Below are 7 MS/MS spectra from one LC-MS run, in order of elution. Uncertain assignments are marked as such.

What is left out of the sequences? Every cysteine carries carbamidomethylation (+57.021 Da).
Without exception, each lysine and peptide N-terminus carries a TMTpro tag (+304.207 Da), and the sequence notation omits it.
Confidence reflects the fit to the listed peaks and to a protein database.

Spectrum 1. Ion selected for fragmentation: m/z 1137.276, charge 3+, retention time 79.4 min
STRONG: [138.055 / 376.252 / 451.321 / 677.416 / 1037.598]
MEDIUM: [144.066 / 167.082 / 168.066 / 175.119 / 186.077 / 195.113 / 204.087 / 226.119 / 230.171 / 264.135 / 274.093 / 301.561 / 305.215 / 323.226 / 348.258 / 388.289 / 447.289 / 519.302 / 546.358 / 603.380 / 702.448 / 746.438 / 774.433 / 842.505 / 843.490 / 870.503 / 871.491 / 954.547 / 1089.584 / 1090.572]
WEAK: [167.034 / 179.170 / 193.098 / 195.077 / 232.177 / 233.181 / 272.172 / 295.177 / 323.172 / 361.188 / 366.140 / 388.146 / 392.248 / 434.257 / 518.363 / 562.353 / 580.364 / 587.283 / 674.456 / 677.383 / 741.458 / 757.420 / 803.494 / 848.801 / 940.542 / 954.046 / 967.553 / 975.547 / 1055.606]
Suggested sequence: AAVGVTGNDITTPPNKEPPPS(ph)PEK as its M+1 isotope - secure, 98%
From protein: Microtubule-associated protein 4 (Map4, P27546) | Protein positions: 647-670
What each peak is: 195.11 is int(PP) | 305.22 is tag ion | 348.26 is a1 | 376.25 is b1 | 388.15 is int(TGND) | 447.29 is b2 | 451.32 is y1 | 518.36 is a3 | 519.30 is y7-98^2 | 546.36 is b3 | 562.35 is y2-18 | 580.36 is y2 | 603.38 is b4 | 674.46 is a5 | 677.42 is y3 | 702.45 is b5 | 741.46 is int(PPNK) | 746.44 is y4-98 | 803.49 is b6 | 842.51 is b7-18 | 843.49 is y5-98 | 870.50 is int(PPNKE) | 940.54 is y6-98 | 954.05 is y12-98^2 | 954.55 is y12-98^2 M+1 | 967.55 is int(PPNKEP) | 1037.60 is y7-98 | 1089.58 is b9

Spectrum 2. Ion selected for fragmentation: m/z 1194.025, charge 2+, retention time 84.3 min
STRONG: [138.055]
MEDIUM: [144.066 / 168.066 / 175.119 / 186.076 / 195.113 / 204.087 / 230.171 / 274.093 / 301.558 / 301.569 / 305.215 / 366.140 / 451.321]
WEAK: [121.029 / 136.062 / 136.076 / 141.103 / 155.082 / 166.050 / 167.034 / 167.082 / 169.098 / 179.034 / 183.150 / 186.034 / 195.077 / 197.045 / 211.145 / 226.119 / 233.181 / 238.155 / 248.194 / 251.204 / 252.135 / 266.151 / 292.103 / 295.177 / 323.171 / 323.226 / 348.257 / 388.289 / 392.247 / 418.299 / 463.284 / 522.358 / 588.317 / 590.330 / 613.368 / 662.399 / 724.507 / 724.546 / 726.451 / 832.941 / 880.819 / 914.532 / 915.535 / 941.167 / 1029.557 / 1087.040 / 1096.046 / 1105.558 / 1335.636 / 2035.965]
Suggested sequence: SQSSHS(ph)Y(ph)DDSTLPLIDR as its M+2 isotope - outside chance, 25%; alternatively SQS(ph)SHSY(ph)DDSTLPLIDR as its M+2 isotope - outside chance, 15%; alternatively SQS(ph)SHS(ph)YDDSTLPLIDR as its M+2 isotope - outside chance, 15%; alternatively SQSS(ph)HSY(ph)DDSTLPLIDR as its M+2 isotope - outside chance, 10%
The doubt is over which residue is modified.
What each peak is, taking the likeliest candidate: 136.08 is Y immonium | 175.12 is y1 | 305.22 is tag ion | 392.25 is b1 | 613.37 is y5 | 726.45 is y6 | 914.53 is y8 | 915.54 is y8 M+1 | 1029.56 is y9

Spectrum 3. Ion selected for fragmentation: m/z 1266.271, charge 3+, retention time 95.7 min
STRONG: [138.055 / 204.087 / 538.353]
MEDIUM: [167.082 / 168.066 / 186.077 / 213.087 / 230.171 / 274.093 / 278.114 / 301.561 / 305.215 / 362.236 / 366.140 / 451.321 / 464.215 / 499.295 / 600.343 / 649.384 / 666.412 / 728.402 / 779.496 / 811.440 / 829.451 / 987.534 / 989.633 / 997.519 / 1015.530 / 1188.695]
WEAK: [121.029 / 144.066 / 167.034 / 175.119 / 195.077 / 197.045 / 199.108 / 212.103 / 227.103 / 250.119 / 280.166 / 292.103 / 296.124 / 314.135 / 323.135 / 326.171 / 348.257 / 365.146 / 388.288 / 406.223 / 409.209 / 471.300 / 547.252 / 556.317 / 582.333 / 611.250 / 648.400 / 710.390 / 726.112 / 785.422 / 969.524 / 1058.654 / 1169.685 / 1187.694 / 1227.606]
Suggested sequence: GHTQTWPDTSS(ph)PEVM(ox)QTQVES(ph)PLLQSK as its M+1 isotope - uncertain, 55%; alternatively GHTQTWPDTS(ph)SPEVM(ox)QTQVES(ph)PLLQSK as its M+1 isotope - outside chance, 15%; alternatively GHTQTWPDTSSPEVM(ox)QT(ph)QVES(ph)PLLQSK as its M+1 isotope - outside chance, 15%; alternatively GHTQTWPDT(ph)SSPEVM(ox)QTQVES(ph)PLLQSK as its M+1 isotope - outside chance, 10%
The doubt is over which residue is modified.
From protein: Serine/arginine repetitive matrix protein 2 (Srrm2, Q8BTI8) | Protein positions: 1028-1054
What each peak is, taking the likeliest candidate: 199.11 is int(PE-28) | 213.09 is int(PD) | 227.10 is int(PE) | 296.12 is int(PDT-18) | 305.22 is tag ion | 314.14 is int(PDT) | 326.17 is int(PEV) | 362.24 is b1 | 406.22 is b5-18^2 | 451.32 is y1 | 471.30 is a2 | 499.30 is b2 | 538.35 is y2 | 582.33 is b3-18 | 600.34 is b3 | 648.40 is y3-18 | 649.38 is y3-17 | 666.41 is y3 | 710.39 is b4-18 | 728.40 is b4 | 779.50 is y4 | 811.44 is b5-18 | 829.45 is b5 | 987.53 is a6 | 989.63 is y6 | 997.52 is b6-18 | 1015.53 is b6 | 1058.65 is y7-98 | 1187.69 is y8-98 | 1188.70 is y8-98 M+1 | 1227.61 is b8

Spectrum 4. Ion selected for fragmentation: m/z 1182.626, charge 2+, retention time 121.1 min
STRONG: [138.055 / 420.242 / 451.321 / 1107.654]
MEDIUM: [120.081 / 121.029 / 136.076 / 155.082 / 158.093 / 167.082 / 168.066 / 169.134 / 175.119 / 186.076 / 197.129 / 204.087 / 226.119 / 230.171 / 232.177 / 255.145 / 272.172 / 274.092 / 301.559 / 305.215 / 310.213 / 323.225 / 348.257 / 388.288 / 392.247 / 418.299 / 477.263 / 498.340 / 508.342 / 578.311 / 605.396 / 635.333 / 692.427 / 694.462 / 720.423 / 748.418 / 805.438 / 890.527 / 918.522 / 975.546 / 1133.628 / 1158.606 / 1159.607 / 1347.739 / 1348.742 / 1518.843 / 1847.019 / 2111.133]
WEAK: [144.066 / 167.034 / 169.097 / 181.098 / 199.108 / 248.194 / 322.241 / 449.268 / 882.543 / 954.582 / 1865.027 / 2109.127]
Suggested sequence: DGTGLGLGGGS(ph)PGASTPVLLPR as its M+1 isotope - secure, 99%
From protein: FHF complex subunit HOOK-interacting protein 1B (Fhip1b, Q3U2I3) | Protein positions: 890-911
What each peak is: 158.09 is y1-17 | 175.12 is y1 | 226.12 is int(PGA) | 255.15 is y2-17 | 272.17 is y2 | 305.22 is tag ion | 310.21 is int(PVL) | 392.25 is a1 | 420.24 is b1 | 449.27 is a2 | 477.26 is b2 | 498.34 is y4 | 578.31 is b3 | 635.33 is b4 | 694.46 is y6 | 720.42 is a5 | 748.42 is b5 | 805.44 is b6 | 882.54 is y8 | 890.53 is a7 | 918.52 is b7 | 975.55 is b8 | 1107.65 is y11 | 1158.61 is b11-98 | 1159.61 is b11-98 M+1 | 1347.74 is y15-98 | 1348.74 is y15-98 M+1

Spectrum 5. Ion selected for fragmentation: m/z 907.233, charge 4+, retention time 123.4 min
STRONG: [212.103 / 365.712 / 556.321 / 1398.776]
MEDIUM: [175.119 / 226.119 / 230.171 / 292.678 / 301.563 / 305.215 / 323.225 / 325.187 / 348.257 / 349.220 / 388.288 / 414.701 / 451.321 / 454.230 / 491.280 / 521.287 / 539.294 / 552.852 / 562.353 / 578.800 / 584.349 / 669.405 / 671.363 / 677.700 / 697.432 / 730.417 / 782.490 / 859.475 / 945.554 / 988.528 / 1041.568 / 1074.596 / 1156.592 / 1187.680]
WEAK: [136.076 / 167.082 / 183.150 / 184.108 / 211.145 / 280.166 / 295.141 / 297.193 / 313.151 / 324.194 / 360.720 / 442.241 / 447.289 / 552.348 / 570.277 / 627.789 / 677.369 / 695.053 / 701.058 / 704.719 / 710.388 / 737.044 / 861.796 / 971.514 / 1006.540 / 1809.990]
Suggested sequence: GERT(ph)PVDDKEPQSVPNIEYLLPNIGR as its M+1 isotope - secure, 99%
From protein: Rho GTPase-activating protein 23 (Arhgap23, Q69ZH9) | Protein positions: 1100-1125
What each peak is: 136.08 is Y immonium | 175.12 is y1 | 183.15 is int(LP-28) | 184.11 is int(PN-28) | 211.15 is int(LP) | 212.10 is int(PN) | 226.12 is int(PQ) | 295.14 is int(PQS-18) | 305.22 is tag ion | 313.15 is int(PQS) | 324.19 is b3^2 | 325.19 is int(PNI) | 365.71 is b4-98^2 | 414.70 is b4^2 | 442.24 is y4-17 | 454.23 is int(PNIE) | 491.28 is b2 | 521.29 is b7-98^2 | 539.29 is y5-17 | 556.32 is y5 | 562.35 is int(KE) | 570.28 is b7^2 | 578.80 is b8-98^2 | 627.79 is b8^2 | 669.41 is y6 | 730.42 is b4-98 | 782.49 is y7 | 859.48 is b10-98^2 | 945.55 is y8 | 988.53 is int(PVDDKE) | 1041.57 is b7-98 | 1074.60 is y9 | 1156.59 is b8-98 | 1187.68 is y10 | 1398.78 is y12 | 1809.99 is y16

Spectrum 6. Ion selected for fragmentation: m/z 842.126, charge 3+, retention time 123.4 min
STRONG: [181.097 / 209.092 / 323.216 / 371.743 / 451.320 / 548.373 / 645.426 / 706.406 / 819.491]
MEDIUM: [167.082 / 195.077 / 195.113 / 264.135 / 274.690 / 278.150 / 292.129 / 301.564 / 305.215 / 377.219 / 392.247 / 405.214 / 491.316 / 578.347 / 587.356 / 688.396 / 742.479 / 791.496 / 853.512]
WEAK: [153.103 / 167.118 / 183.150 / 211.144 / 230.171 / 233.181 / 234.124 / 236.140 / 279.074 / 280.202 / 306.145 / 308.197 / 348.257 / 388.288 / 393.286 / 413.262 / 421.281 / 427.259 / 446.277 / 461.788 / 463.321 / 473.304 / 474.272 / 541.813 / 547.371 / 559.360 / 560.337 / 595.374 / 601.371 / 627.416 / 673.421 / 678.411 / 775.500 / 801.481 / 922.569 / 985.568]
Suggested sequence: SVSQLPS(ph)PPLLPT(ph)PPPK as its M+1 isotope - secure, 99%
From protein: Phosphatase and actin regulator 3 (Phactr3, Q8BYK5) | Protein positions: 223-239
What each peak is: 167.12 is int(PP-28) | 183.15 is int(LP-28) | 195.11 is int(PP) | 211.14 is int(LP) | 274.69 is y2^2 | 279.07 is int(PT(ph)) | 305.22 is tag ion | 308.20 is int(PPL) | 323.22 is y3^2 | 371.74 is y4^2 | 392.25 is b1 | 413.26 is y5-98^2 | 421.28 is int(PPLL) | 451.32 is y1 | 461.79 is y6-98^2 | 463.32 is a2 | 473.30 is b2-18 | 491.32 is b2 | 548.37 is y2 | 560.34 is b3-18 | 578.35 is b3 | 627.42 is y3-18 | 645.43 is y3 | 678.41 is a4 | 688.40 is b4-18 | 706.41 is b4 | 742.48 is y4 | 791.50 is a5 | 801.48 is b5-18 | 819.49 is b5 | 922.57 is y6-98 | 985.57 is b7-98

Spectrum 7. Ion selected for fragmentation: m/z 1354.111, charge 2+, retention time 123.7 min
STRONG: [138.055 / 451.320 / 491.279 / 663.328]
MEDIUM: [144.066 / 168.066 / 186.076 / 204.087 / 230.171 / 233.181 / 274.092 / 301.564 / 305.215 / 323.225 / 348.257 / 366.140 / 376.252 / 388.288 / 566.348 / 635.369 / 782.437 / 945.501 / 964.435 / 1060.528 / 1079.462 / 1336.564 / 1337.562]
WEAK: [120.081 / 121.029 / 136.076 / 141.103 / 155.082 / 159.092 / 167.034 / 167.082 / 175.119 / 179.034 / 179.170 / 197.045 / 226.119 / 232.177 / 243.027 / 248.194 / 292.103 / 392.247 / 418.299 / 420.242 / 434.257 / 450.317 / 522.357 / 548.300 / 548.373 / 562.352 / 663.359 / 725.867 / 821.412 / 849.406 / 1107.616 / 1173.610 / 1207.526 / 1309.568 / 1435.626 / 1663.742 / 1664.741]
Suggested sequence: ADGDWDDQEVLDYFS(ph)DK as its M+1 isotope - secure, 99%
From protein: Bcl-2-associated transcription factor 1 (Bclaf1, Q8K019) | Protein positions: 369-385
What each peak is: 120.08 is F immonium | 136.08 is Y immonium | 159.09 is W immonium | 305.22 is tag ion | 348.26 is a1 | 376.25 is b1 | 451.32 is y1 | 491.28 is b2 | 548.30 is b3 | 566.35 is y2 | 635.37 is y3-98 | 663.33 is b4 | 782.44 is y4-98 | 821.41 is a5 | 849.41 is b5 | 945.50 is y5-98 | 964.44 is b6 | 1060.53 is y6-98 | 1079.46 is b7 | 1173.61 is y7-98 | 1207.53 is b8 | 1336.56 is b9 | 1337.56 is b9 M+1 | 1435.63 is b10 | 1663.74 is b12 | 1664.74 is b12 M+1

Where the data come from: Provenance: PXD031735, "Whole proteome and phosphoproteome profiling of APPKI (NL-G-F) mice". Derived from Mus musculus. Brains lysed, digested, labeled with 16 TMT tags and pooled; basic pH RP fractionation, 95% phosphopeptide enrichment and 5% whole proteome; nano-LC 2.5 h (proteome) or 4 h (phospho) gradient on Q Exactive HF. The sample: material: brain. Enzymatic digestion was performed using trypsin. The instrument in this experiment was Q Exactive HF; ions were fragmented by HCD.